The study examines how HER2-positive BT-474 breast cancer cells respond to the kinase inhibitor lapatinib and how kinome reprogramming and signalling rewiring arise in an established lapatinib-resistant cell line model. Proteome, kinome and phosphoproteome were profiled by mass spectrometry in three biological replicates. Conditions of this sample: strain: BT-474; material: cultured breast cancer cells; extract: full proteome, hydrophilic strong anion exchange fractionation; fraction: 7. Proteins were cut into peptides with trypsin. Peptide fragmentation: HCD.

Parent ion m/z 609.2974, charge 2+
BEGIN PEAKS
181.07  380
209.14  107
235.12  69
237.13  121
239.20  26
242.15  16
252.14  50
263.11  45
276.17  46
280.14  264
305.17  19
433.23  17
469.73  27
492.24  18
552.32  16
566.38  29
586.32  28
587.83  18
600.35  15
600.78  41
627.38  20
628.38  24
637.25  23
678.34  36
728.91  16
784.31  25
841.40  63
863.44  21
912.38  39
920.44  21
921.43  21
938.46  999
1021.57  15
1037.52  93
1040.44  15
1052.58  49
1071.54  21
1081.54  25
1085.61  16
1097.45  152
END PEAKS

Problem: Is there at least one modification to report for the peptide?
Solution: Yes, it carries carbamylation on the N-terminus.

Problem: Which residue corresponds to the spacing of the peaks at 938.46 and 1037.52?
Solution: For a gap of 99.06, the match is valine (V), with residue mass 99.07.

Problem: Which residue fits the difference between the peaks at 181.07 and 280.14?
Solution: Gap of 99.07 observed, consistent with residue mass 99.07 for valine (V).

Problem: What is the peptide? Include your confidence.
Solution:
  (+43.01)-HVPYSVSETR	99%

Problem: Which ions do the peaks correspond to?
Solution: 938.46 y8; 181.07 b1; 280.14 b2; 1037.52 y9; 841.40 y7; 252.14 a2; 276.17 y2; 600.78 p-NH3++; 678.34 y6; 469.73 y8++; 920.44 y8-H2O; 921.43 y8-NH3; 492.24 y4

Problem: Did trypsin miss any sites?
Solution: None present.